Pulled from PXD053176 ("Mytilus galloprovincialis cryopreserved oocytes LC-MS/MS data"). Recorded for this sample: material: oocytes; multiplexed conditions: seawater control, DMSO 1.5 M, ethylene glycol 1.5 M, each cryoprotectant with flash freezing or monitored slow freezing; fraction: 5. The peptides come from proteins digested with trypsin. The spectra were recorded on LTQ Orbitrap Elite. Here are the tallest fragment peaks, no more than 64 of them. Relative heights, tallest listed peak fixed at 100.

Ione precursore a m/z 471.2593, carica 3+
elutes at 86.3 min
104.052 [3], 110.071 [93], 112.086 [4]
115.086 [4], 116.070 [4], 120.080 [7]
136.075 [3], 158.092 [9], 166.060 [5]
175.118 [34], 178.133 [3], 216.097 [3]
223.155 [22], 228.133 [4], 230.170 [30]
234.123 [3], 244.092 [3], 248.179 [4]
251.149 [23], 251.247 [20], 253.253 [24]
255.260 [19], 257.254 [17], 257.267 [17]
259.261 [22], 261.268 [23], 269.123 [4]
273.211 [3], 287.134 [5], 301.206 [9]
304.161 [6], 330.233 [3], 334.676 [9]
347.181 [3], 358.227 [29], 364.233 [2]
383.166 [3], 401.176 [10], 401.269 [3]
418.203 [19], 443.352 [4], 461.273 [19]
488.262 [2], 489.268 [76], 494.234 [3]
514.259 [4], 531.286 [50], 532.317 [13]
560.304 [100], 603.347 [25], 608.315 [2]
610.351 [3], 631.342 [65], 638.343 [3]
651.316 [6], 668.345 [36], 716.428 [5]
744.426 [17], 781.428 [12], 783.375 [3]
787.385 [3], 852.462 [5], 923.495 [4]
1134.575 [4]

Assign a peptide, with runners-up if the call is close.
[TMT6plex]-AGMAALHLNER (prob. 0.99)

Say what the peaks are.
175.12 → y1
304.16 → y2
418.20 → y3
531.29 → y4
668.35 → y5
334.68 → y5++
781.43 → y6
852.46 → y7
923.50 → y8
301.21 → b1
358.23 → b2
489.27 → b3
560.30 → b4
631.34 → b5
744.43 → b6
158.09 → y1-NH3
287.13 → y2-NH3
401.18 → y3-NH3
514.26 → y4-NH3
651.32 → y5-NH3
273.21 → a1
330.23 → a2
461.27 → a3
603.35 → a5
716.43 → a6
216.10 → int NE-CO
223.16 → int LH-CO
228.13 → int LN
244.09 → int NE
251.15 → int LH
364.23 → int LHL
494.23 → int HLNE
104.05 → immonium M
110.07 → immonium H
112.09 → immonium R-NH3
230.17 → whole tag

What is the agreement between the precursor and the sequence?
Taking 471.2608 as the calculated m/z, the error equals -3.1 ppm.

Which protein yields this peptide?
long-chain-fatty-acid--CoA ligase (MGAL_10B008817, A0A8B6DD42), residues 528 to 538.

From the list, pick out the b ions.
b1, b2, b3, b4, b5 and b6.

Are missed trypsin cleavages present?
Zero.